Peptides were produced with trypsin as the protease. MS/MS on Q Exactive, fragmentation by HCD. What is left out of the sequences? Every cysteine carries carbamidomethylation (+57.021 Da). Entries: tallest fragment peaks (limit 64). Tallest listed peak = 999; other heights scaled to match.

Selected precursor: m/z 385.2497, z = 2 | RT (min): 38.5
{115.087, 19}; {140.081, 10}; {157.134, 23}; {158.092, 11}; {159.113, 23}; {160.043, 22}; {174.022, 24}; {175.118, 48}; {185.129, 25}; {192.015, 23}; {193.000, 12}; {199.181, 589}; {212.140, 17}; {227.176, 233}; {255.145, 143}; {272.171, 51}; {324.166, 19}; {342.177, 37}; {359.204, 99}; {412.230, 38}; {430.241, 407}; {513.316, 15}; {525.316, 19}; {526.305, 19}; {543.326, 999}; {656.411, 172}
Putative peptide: LLLASPR
Reliability: 85%
Lower-ranked matches: LLIASPR 15%
Mass alone cannot separate the I and L versions.
Formula: C35H64N10O9
Error: -1.2 ppm
Bond coverage: 6 of 6
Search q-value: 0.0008
Residues the ladder does not order: none
Ions assigned (first sequence): y5 (543.33), a2 (199.18), y4 (430.24), b2 (227.18), y6 (656.41), y2-NH3 (255.15), y3 (359.20), y2 (272.17), y1 (175.12), y4-H2O (412.23), y3-NH3 (342.18), int(LA) (185.13), int(LA-CO) (157.13), y5-H2O (525.32), y1-NH3 (158.09)